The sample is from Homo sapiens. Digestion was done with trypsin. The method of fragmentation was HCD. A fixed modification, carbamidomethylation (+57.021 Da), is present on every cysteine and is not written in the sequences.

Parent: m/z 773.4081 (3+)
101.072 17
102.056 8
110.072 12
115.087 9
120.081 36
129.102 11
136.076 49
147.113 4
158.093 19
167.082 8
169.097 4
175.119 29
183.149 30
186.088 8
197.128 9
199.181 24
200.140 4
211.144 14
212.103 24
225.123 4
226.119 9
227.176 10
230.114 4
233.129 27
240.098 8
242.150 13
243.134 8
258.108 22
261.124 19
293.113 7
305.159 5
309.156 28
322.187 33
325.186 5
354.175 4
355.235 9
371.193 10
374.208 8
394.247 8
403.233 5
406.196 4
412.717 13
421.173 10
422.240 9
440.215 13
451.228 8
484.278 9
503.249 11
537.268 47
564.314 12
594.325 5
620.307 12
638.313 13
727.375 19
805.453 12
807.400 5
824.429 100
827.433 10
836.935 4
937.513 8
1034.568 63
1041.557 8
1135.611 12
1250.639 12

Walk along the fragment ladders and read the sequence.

With m/z 773.4081 and charge 3+, the precursor has a neutral mass of 2317.202 Da.

y ions: C-terminus first, starting mass water plus a proton (19.018):
y1 175.119: +156.101 = R
y2 322.187: +147.068 = F
y3 451.228: +129.041 = E
y4 564.314: +113.086 = L/I
y5 727.375: +163.061 = Y
y6 824.429: +97.054 = P
y7 937.513: +113.084 = L/I
y8 1034.568: +97.055 = P
y9 1135.611: +101.043 = T
y10 1250.639: +115.028 = D
MH+ exceeds the last y ion by 1067.57, corresponding to unidentified residues

Here is the b series, read from the N-terminus and starting from a proton (1.007):
b2 227.176: +226.169 = a mass that would fit L/I + L/I
b3 355.235: +128.059 = Q
b4 484.278: +129.043 = E

From b 484.278, y 1250.639 and the neutral mass: 584.30 = unidentified residues

Result: <226.169>QE<584.30>DTPLPYLEFR, incomplete where a mass is shown. Leu and Ile weigh the same, so both are written L.

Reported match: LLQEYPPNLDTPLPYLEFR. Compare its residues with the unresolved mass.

226.169 = LL (calculated 226.168)
584.30 = YPPNL (calculated 584.296)
Its calculated mass is 2317.199 Da, and the precursor gives 2317.202.

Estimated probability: 99%
Fragment annotation: 175.119 [y1]; 322.187 [y2]; 451.228 [y3]; 226.119 [y3++]; 564.314 [y4]; 727.375 [y5]; 824.429 [y6]; 412.717 [y6++]; 937.513 [y7]; 1034.568 [y8]; 1135.611 [y9]; 1250.639 [y10]; 227.176 [b2]; 355.235 [b3]; 484.278 [b4]; 158.093 [y1-NH3]; 305.159 [y2-NH3]; 807.400 [y6-NH3]; 827.433 [y14-H2O++]; 199.181 [a2]; 183.149 [PL-CO internal]; 211.144 [PL internal]; 212.103 [PN internal]; 225.123 [LE-H2O internal]; 230.114 [QE-CO internal]; 233.129 [YP-CO internal]; 240.098 [QE-H2O internal]; 242.150 [LQ internal]; 243.134 [LE internal]; 258.108 [QE internal]; 261.124 [YP internal]; 293.113 [EY internal]; 309.156 [PPN internal]; 325.186 [PNL internal]; 371.193 [LQE internal]; 374.208 [LPY internal]; 406.196 [YLE internal]; 421.173 [QEY internal]; 422.240 [PPNL internal]; 440.215 [PNLD internal]; 503.249 [PYLE internal]; 537.268 [PPNLD internal]; 638.313 [PPNLDT internal]; 101.072 [imm. Q]; 102.056 [imm. E]; 120.081 [imm. F]; 136.076 [imm. Y]